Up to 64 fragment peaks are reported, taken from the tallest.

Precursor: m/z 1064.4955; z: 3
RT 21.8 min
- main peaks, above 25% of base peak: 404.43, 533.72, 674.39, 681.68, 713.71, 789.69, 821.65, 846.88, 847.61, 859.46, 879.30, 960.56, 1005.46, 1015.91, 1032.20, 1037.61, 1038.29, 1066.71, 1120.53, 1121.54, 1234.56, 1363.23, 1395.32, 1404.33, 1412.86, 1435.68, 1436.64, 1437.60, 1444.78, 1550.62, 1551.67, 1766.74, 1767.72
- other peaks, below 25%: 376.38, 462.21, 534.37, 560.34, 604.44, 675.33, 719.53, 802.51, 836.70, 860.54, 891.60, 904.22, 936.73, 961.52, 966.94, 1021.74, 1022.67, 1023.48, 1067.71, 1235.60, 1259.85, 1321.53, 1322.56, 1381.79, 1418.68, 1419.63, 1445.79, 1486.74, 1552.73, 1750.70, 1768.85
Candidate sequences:
- (itraq8)-VK(itraq8)TEPM(ox)DTDDNSNC(cam)TGQNEQQR	very strong, 99%
Chemical formula: C112[13C]14H207N39[15N]2O51S2 | Calculated monoisotopic mass: 3190.4716 Da | Bonds covered: 14 of 21 | Precursor neutral mass: 3190.465 Da | Order not fixed by the main ion series: T3-E4, P5-D7, T8-D9, E19-R22
What each peak is: a1 (376.38); b1 (404.43); y4 (560.34); y5 (674.39); y5 iso1 (675.33); b7^2 (713.71); y6 (802.51); b9^2 (821.65); b2 (836.70); y7 (859.46); y7 iso1 (860.54); b10^2 (879.30); y8 (960.56); y8 iso1 (961.52); b4 (1066.71); b4 iso1 (1067.71); y9 (1120.53); y10 (1234.56); y10 iso1 (1235.60); b17^2 (1259.85); y11 (1321.53); y11 iso1 (1322.56); y12-NH3 (1418.68); y12-NH3 iso1 (1419.63); y12 (1435.68); y12 iso1 (1436.64); y13 (1550.62); y15 (1766.74)

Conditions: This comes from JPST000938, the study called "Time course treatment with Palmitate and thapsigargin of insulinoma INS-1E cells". Sampled organism(s): Rattus rattus. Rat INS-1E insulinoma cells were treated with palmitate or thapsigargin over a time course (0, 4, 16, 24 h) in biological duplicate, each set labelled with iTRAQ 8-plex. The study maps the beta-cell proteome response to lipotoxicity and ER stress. Proteins digested, iTRAQ 8-plex labelled, pooled, fractionated by liquid chromatography (fractions each run separately), analysed by LC-MS/MS on LTQ Orbitrap Velos. Recorded for this sample: material: INS-1E insulinoma cells; strain: INS-1E. Peptides were generated by digestion with trypsin. Mass spectrometer LTQ Orbitrap Velos, fragmentation CID. Fragments were measured at unit resolution, so match them within 0.5 m/z.